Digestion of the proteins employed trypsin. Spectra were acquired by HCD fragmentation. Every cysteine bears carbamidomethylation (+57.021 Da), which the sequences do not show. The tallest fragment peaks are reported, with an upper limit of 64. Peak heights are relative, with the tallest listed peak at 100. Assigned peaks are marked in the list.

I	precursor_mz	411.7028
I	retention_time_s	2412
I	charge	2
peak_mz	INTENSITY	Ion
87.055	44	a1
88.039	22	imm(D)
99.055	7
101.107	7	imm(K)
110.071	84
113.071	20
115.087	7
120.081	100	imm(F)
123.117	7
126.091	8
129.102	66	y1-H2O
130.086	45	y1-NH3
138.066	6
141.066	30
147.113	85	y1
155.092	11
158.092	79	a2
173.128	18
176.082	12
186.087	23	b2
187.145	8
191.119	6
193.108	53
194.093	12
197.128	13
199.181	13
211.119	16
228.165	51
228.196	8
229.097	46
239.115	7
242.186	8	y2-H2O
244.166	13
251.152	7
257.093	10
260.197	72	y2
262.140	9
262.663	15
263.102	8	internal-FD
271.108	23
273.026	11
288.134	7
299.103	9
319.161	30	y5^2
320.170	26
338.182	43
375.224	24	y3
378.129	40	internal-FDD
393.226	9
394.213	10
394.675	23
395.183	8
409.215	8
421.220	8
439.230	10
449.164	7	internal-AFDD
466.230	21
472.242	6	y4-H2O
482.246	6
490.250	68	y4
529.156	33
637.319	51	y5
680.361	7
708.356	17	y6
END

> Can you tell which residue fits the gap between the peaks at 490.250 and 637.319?
Peak-to-peak difference 147.069; matches phenylalanine (F), residue mass 147.068.

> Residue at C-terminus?
Lysine (K).

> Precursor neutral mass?
Using (m/z − 1.00728) × 2, the mass is 821.391 Da.

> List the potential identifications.
NAFDDLK 99%

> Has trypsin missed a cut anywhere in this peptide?
Missed cleavages: none.

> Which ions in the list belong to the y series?
y1, y2, y3, y4, y5 and y6.

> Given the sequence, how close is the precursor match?
By calculation the m/z is 411.7032, which means an error of -1.1 ppm.

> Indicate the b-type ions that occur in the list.
b2.